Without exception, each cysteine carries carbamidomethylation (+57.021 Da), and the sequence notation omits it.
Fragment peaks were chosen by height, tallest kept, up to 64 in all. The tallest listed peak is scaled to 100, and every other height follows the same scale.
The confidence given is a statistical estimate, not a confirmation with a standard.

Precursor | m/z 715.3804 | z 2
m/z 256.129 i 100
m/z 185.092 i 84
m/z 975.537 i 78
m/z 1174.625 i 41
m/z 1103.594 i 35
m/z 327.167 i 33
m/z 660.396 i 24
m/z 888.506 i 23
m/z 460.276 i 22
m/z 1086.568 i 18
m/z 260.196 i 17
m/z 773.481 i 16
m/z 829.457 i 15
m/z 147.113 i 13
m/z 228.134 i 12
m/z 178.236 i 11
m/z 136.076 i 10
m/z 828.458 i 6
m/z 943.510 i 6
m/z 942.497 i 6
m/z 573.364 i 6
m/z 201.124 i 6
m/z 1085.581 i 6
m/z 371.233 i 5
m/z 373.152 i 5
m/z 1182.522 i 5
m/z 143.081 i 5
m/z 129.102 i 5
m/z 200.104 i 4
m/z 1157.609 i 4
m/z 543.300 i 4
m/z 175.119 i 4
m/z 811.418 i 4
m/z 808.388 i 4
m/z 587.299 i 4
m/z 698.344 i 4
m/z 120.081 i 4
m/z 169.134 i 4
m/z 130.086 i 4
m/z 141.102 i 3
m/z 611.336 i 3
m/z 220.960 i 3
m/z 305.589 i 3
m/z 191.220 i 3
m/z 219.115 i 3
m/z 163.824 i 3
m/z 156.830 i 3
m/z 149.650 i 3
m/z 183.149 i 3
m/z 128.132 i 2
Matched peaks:
y_1: 147.11
y_2: 260.20
y_4: 460.28
y_5: 573.36
y_6: 660.40
y_7: 773.48
y_8: 888.51
y_9: 975.54
y_10: 1103.59
y_11: 1174.63
b_2: 185.09
b_3: 256.13
b_4: 327.17
y_1-H2O: 129.10
y_1-NH3: 130.09
y_3-H2O: 371.23
y_10-H2O: 1085.58
y_10-NH3: 1086.57
y_10-H2O++: 543.30
y_11-NH3: 1157.61
a_3: 228.13
int AA: 143.08
int AQ: 200.10
int LS: 201.12
Interpretation: [+42.0106]-AAAAQSDLSIAELK
Confidence: 99%
Mods: acetylation on the N-terminus
Formula: C61H104N16O23
Precursor error: +0.2 ppm
From protein: Protein bicaudal D isoform X1 (LOC113503376, A0A7E5WK65)
Measured neutral mass: 1428.746 Da

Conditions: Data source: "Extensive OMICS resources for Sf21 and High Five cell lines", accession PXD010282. The study's record names Spodoptera frugiperda and Trichoplusia ni. Experimental condition: strain: High Five; material: cells; extract: tryptic peptides, high pH reversed-phase prefractionated; method: MaxQuant Andromeda peak list, HCD FTMS. Enzyme: trypsin. The software merged each recognised isotope cluster into one peak at charge 1.